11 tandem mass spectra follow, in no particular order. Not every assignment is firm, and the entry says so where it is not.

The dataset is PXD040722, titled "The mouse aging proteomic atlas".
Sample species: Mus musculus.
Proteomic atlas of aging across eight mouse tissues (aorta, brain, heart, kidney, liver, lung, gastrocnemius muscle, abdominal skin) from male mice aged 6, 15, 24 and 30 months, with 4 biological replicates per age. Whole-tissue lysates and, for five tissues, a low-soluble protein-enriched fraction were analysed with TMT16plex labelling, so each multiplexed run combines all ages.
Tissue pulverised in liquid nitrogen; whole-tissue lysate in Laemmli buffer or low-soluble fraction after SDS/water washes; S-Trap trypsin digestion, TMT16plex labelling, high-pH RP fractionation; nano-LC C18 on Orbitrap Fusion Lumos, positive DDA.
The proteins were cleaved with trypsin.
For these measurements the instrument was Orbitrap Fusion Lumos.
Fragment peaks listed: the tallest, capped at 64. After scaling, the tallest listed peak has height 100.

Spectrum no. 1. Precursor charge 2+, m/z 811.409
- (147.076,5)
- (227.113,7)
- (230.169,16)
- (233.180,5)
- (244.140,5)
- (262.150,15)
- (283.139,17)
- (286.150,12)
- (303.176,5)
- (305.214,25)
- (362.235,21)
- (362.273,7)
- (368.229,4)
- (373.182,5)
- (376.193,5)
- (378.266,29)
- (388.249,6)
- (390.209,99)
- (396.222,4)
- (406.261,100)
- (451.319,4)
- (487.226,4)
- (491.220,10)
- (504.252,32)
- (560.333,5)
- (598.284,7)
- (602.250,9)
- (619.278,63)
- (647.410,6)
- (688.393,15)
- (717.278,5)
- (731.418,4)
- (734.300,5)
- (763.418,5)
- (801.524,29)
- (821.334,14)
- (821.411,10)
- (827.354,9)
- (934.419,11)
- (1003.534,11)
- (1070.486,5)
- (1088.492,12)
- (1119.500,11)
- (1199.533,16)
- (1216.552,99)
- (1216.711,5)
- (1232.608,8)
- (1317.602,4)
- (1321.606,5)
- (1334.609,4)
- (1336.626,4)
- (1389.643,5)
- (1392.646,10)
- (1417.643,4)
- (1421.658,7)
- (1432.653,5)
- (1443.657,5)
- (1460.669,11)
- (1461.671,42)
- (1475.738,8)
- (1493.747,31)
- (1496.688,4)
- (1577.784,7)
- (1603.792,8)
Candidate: [+304.2071]-TPGQLSDN[+0.9840]NSRQ, probability 0.80; or [+304.2071]-TPGQLSDNN[+0.9840]SRQ, probability 0.20
The doubt is over which residue is modified.
Marked peaks, taking the likeliest candidate:
* 147.076 = y1
* 244.140 = int SR
* 283.139 = int PGQ
* 286.150 = y2-NH3
* 303.176 = y2
* 305.214 = whole tag
* 373.182 = y3-NH3
* 378.266 = a1
* 390.209 = y3
* 396.222 = int PGQL
* 406.261 = b1
* 487.226 = y4-NH3
* 504.252 = y4
* 560.333 = b3
* 598.284 = int PGQLSD
* 602.250 = y5-NH3
* 619.278 = y5
* 688.393 = b4
* 717.278 = y6-NH3
* 734.300 = y6
* 821.334 = y7
* 934.419 = y8
* 1003.534 = b7
* 1119.500 = y10
* 1199.533 = y11-NH3
* 1216.552 = y11
* 1232.608 = b9
* 1475.738 = b11

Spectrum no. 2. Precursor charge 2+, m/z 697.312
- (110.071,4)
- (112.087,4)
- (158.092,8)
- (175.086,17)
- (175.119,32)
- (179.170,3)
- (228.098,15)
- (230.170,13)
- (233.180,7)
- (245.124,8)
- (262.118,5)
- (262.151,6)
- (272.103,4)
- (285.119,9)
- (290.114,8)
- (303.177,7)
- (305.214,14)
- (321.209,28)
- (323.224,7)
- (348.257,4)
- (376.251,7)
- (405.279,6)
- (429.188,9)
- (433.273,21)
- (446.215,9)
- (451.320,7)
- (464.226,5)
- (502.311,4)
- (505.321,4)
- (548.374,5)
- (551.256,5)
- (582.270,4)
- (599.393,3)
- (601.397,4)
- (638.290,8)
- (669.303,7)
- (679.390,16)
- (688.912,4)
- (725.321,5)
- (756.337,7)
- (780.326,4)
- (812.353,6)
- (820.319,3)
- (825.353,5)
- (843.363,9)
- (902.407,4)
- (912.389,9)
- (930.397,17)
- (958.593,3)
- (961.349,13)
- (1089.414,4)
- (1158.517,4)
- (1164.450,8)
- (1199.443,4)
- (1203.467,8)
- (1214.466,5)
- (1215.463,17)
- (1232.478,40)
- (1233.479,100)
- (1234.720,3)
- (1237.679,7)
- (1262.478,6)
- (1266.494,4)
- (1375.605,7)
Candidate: [+304.2071]-QC[+45.9877]SSSSW[+15.9949]SR, probability 0.40; or something unlisted, probability 0.60
Marked peaks:
* 112.087 = immonium R-NH3
* 158.092 = y1-NH3
* 175.119 = y1
* 245.124 = y2-NH3
* 262.151 = y2
* 305.214 = whole tag
* 405.279 = a1
* 433.273 = b1
* 446.215 = y3-H2O
* 464.226 = y3
* 551.256 = y4
* 582.270 = b2
* 638.290 = y5
* 669.303 = b3
* 725.321 = y6
* 756.337 = b4
* 812.353 = y7
* 825.353 = b5-H2O
* 843.363 = b5
* 902.407 = a6
* 912.389 = b6-H2O
* 930.397 = b6
* 961.349 = y8

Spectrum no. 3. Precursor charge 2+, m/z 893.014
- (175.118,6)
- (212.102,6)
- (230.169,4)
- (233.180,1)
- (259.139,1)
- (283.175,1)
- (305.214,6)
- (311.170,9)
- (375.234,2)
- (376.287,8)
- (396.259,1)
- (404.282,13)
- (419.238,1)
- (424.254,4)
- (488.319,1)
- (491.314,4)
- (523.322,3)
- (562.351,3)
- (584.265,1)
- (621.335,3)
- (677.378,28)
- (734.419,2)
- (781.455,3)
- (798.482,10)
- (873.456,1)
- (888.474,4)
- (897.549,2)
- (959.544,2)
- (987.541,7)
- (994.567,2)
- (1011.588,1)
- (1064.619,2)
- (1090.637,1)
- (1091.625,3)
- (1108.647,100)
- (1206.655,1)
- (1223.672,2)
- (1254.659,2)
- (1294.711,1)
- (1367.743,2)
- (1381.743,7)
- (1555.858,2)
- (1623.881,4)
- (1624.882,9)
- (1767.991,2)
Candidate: [+304.2071]-VSADPNVPNVIVTR, probability 0.99
Marked peaks:
* 175.118 = y1
* 212.102 = int PN
* 259.139 = y2-NH3
* 305.214 = whole tag
* 311.170 = int PNV
* 375.234 = y3
* 376.287 = a1
* 404.282 = b1
* 424.254 = int PNVI
* 488.319 = y4
* 491.314 = b2
* 523.322 = int PNVIV
* 562.351 = b3
* 621.335 = int PNVPNV
* 677.378 = b4
* 781.455 = y7-NH3
* 798.482 = y7
* 888.474 = b6
* 897.549 = y8
* 959.544 = a7
* 987.541 = b7
* 994.567 = y9-NH3
* 1011.588 = y9
* 1090.637 = y10-H2O
* 1091.625 = y10-NH3
* 1108.647 = y10
* 1206.655 = y11-NH3
* 1223.672 = y11
* 1294.711 = y12
* 1381.743 = y13

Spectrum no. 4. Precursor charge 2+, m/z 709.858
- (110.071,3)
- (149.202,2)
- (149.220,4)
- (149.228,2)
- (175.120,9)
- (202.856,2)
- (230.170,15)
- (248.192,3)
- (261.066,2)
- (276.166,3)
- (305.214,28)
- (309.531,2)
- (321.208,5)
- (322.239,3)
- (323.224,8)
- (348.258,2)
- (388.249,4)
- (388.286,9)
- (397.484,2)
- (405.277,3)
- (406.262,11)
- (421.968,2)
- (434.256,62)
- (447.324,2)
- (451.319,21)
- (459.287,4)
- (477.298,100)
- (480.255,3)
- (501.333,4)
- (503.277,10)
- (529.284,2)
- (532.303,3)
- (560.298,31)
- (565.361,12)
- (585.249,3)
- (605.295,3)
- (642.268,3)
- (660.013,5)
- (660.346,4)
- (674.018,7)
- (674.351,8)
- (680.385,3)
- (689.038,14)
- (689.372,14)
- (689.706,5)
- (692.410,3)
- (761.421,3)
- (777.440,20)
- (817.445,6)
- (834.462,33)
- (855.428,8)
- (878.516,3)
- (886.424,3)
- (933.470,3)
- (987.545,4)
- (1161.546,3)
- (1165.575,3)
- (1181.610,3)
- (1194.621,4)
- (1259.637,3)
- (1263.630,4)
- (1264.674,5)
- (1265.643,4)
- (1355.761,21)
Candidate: [+304.2071]-EC[+45.9877]GPDNK[+304.2071] selected as M+2, probability 0.80; or something unlisted, probability 0.20
Marked peaks:
* 305.214 = whole tag
* 406.262 = a1
* 434.256 = b1
* 451.319 = y1
* 565.361 = y2
* 680.385 = y3
* 777.440 = y4
* 834.462 = y5

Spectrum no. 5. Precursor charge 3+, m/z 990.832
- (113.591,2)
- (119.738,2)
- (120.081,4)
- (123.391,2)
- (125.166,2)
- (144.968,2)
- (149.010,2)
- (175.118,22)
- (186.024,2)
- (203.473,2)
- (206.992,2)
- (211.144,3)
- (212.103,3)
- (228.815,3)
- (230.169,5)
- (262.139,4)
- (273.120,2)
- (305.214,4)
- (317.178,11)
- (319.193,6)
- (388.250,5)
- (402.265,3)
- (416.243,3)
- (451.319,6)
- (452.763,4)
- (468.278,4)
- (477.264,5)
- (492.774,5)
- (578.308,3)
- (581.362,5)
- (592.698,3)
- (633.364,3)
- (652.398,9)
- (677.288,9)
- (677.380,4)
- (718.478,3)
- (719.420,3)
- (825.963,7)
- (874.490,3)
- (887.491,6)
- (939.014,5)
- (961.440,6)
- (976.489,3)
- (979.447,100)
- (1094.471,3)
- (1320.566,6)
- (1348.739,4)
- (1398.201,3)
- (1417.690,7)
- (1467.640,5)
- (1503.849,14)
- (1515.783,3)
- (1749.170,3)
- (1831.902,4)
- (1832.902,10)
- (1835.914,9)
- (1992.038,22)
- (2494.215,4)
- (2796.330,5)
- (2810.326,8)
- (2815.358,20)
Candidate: [+304.2071]-GDTVARPLFLEFPEDPSTW[+31.9898]SVDR, probability 0.40; or something unlisted, probability 0.60
Marked peaks:
* 120.081 = immonium F
* 175.118 = y1
* 211.144 = int PL
* 273.120 = y2-NH3
* 305.214 = whole tag
* 452.763 = b6++
* 477.264 = b2
* 492.774 = b7-NH3++
* 578.308 = b3
* 677.288 = y5-NH3
* 677.380 = b4
* 825.963 = b12++
* 874.490 = b13++
* 887.491 = b6-NH3
* 939.014 = b14++
* 961.440 = y8-H2O
* 979.447 = y8
* 1094.471 = y9
* 1320.566 = y11
* 1467.640 = y12
* 1503.849 = b11
* 1992.038 = b15
* 2494.215 = y21

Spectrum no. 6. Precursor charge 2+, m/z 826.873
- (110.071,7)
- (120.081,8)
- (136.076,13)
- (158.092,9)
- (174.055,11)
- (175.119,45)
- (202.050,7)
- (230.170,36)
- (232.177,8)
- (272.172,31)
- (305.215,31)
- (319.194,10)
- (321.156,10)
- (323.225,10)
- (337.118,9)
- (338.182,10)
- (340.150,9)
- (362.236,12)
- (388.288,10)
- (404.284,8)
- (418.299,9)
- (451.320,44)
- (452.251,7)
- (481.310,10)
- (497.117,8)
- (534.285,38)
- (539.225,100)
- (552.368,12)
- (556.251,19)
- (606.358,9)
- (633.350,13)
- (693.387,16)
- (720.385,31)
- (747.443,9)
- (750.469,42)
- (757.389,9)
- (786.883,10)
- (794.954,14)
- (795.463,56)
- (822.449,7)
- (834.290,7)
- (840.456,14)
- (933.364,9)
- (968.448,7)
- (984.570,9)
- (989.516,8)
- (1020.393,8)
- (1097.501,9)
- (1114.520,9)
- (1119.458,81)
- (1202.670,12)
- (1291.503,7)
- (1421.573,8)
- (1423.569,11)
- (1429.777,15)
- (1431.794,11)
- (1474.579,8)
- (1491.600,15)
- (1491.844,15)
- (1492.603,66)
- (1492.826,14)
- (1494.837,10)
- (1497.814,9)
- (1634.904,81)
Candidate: [+304.2071]-GGDVSVC[+45.9877]EW[+31.9898]YR, probability 0.40; or something unlisted, probability 0.60
Marked peaks:
* 136.076 = immonium Y
* 158.092 = y1-NH3
* 175.119 = y1
* 305.215 = whole tag
* 321.156 = y2-NH3
* 338.182 = y2
* 362.236 = b1
* 497.117 = int C[+45.9877]EW[+31.9898]
* 534.285 = b3
* 539.225 = y3-NH3
* 556.251 = y3
* 633.350 = b4
* 720.385 = b5
* 834.290 = y5
* 933.364 = y6
* 968.448 = b7
* 1020.393 = y7
* 1097.501 = b8
* 1119.458 = y8
* 1291.503 = y10

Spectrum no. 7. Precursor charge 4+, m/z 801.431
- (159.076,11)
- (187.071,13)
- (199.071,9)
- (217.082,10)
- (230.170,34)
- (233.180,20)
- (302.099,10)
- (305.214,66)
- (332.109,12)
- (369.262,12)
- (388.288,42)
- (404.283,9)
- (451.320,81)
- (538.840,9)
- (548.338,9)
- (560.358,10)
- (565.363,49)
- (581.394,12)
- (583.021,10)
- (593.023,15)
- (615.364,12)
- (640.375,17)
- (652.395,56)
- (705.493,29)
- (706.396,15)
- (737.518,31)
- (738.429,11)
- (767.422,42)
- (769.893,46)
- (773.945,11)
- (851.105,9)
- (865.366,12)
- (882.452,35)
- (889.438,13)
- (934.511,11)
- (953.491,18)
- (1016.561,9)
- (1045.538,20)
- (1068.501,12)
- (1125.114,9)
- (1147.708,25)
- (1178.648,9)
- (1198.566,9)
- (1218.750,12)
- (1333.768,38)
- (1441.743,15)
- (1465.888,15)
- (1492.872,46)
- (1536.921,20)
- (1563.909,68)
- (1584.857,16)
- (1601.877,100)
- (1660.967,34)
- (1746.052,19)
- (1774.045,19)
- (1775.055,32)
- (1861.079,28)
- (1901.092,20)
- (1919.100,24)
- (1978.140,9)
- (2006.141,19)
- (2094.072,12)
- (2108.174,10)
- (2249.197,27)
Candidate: [+304.2071]-K[+304.2071]TARPNSEAPLSGSEDADDSNK[+304.2071] selected as M+1, probability 0.90
Marked peaks:
* 159.076 = int DA-CO
* 187.071 = int DA
* 199.071 = int SE-H2O
* 217.082 = int SE
* 302.099 = int DAD
* 305.214 = whole tag
* 332.109 = int SED
* 369.262 = b1++
* 451.320 = y1
* 548.338 = y2-NH3
* 565.363 = y2
* 652.395 = y3
* 737.518 = b1
* 738.429 = b8-NH3++
* 767.422 = y4
* 773.945 = b9-NH3++
* 882.452 = y5
* 953.491 = y6
* 1125.114 = b16++
* 1492.872 = b8
* 1563.909 = b9
* 1660.967 = b10
* 1746.052 = a11
* 1774.045 = b11
* 1775.055 = b11 isotope
* 1861.079 = b12
* 2249.197 = b16

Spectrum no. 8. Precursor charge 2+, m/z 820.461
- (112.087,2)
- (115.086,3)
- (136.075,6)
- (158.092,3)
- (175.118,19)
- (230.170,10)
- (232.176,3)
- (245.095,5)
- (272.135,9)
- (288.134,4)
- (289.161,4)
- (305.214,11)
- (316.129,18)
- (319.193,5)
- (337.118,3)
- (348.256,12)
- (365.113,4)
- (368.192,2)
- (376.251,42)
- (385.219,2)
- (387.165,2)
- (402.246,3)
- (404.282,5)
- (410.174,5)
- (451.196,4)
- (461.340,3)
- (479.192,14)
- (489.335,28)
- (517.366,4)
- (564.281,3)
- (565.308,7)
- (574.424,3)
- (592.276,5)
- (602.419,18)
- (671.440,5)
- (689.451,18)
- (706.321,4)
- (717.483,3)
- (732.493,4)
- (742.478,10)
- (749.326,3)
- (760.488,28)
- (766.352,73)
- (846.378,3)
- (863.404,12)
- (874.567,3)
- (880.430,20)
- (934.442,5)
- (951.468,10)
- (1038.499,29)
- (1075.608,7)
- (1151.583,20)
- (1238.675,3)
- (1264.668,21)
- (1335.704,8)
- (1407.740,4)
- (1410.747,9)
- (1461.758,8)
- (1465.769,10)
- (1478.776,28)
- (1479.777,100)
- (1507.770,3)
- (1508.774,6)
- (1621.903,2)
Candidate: [+304.2071]-ALLSAPW[+31.9898]YLNR, probability 0.90
Marked peaks:
* 112.087 = immonium R-NH3
* 136.075 = immonium Y
* 158.092 = y1-NH3
* 175.118 = y1
* 272.135 = y2-NH3
* 288.134 = int PW[+31.9898]-CO
* 289.161 = y2
* 305.214 = whole tag
* 316.129 = int PW[+31.9898]
* 348.256 = a1
* 376.251 = b1
* 385.219 = y3-NH3
* 387.165 = int APW[+31.9898]
* 402.246 = y3
* 461.340 = a2
* 479.192 = int PW[+31.9898]Y
* 489.335 = b2
* 565.308 = y4
* 574.424 = a3
* 592.276 = int PW[+31.9898]YL
* 602.419 = b3
* 671.440 = b4-H2O
* 689.451 = b4
* 706.321 = int PW[+31.9898]YLN
* 732.493 = a5
* 742.478 = b5-H2O
* 760.488 = b5
* 766.352 = y5-NH3
* 863.404 = y6-NH3
* 880.430 = y6
* 934.442 = y7-NH3
* 951.468 = y7
* 1038.499 = y8
* 1075.608 = b7
* 1151.583 = y9
* 1238.675 = b8
* 1264.668 = y10

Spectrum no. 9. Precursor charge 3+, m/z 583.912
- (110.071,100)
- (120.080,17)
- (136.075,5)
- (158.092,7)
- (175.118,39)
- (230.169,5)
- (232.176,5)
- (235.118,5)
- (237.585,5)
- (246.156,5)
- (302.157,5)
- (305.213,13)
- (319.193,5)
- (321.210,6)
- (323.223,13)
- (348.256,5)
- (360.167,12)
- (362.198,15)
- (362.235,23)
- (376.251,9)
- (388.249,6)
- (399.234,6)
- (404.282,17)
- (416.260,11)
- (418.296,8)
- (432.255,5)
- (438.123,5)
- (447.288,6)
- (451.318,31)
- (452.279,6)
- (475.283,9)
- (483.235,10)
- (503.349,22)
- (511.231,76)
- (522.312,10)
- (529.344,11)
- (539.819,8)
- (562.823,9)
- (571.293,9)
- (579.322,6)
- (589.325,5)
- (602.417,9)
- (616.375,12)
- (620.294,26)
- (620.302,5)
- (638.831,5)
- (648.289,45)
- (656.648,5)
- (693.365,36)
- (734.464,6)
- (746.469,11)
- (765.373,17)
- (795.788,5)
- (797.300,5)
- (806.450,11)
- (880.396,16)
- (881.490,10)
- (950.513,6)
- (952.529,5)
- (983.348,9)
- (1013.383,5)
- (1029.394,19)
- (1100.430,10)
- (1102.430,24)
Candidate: [+304.2071]-GC[+45.9877]HAC[+45.9877]DC[+45.9877]SILGAR selected as M+2, probability 0.90
Marked peaks:
* 110.071 = immonium H
* 158.092 = y1-NH3
* 175.118 = y1
* 246.156 = y2
* 305.213 = whole tag
* 360.167 = b4++
* 362.235 = b1
* 399.234 = y4-NH3
* 416.260 = y4
* 483.235 = a2
* 511.231 = b2
* 529.344 = y5
* 616.375 = y6
* 620.294 = a3
* 648.289 = b3
* 765.373 = y7
* 880.396 = y8
* 983.348 = b6
* 1029.394 = y9
* 1100.430 = y10

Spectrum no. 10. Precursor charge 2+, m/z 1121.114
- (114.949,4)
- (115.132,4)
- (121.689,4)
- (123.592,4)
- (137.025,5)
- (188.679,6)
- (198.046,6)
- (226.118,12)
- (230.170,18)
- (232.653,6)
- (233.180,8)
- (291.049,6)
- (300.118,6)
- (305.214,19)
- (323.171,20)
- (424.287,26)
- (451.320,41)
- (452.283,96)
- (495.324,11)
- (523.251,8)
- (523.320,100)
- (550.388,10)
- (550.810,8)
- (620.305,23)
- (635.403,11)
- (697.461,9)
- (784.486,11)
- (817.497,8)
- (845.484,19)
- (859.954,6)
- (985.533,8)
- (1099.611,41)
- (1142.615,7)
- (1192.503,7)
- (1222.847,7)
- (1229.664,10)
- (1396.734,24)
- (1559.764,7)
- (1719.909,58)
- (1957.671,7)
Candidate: [+304.2071]-FAPPQPAEPW[+31.9898]SFVK[+304.2071], probability 0.90
Marked peaks:
* 226.118 = int PQ
* 305.214 = whole tag
* 323.171 = int PPQ
* 424.287 = a1
* 451.320 = y1
* 452.283 = b1
* 495.324 = a2
* 523.251 = int PQPAE
* 523.320 = b2
* 550.388 = y2
* 620.305 = int PPQPAE
* 697.461 = y3
* 784.486 = y4
* 845.484 = b5
* 859.954 = y12++
* 985.533 = y5-NH3
* 1099.611 = y6
* 1142.615 = b8
* 1396.734 = y9

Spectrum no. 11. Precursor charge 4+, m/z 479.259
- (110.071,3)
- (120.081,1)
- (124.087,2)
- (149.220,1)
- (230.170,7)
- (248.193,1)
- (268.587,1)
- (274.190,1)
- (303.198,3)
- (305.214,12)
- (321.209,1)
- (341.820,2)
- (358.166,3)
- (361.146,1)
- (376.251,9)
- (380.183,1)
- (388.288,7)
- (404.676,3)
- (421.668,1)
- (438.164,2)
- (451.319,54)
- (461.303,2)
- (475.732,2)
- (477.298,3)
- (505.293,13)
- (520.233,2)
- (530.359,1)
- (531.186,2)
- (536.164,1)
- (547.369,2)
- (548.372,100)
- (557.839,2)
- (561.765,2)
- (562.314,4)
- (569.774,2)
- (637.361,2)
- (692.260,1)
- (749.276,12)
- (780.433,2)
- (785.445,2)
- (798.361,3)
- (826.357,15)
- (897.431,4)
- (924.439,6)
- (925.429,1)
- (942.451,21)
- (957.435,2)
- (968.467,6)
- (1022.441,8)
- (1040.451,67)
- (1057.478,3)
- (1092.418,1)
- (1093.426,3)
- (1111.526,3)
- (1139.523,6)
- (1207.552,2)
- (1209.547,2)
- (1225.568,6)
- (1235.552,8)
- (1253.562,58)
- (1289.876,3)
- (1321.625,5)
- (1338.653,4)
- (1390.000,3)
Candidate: [+304.2071]-AEGPEVDVNLPK[+304.2071] and a calcium ion in place of two protons (+37.947 Da), position not fixed by the fragments, probability 0.90
Marked peaks:
* 305.214 = whole tag
* 376.251 = b1
* 451.319 = y1
* 477.298 = a2
* 505.293 = b2
* 530.359 = y2-H2O
* 548.372 = y2
* 562.314 = b3
* 692.260 = int PE[+37.9469]VDVN
* 798.361 = a5
* 826.357 = b5
* 897.431 = a6
* 925.429 = b6
* 1022.441 = b7-H2O
* 1040.451 = b7
* 1111.526 = a8
* 1139.523 = b8
* 1225.568 = a9
* 1235.552 = b9-H2O
* 1253.562 = b9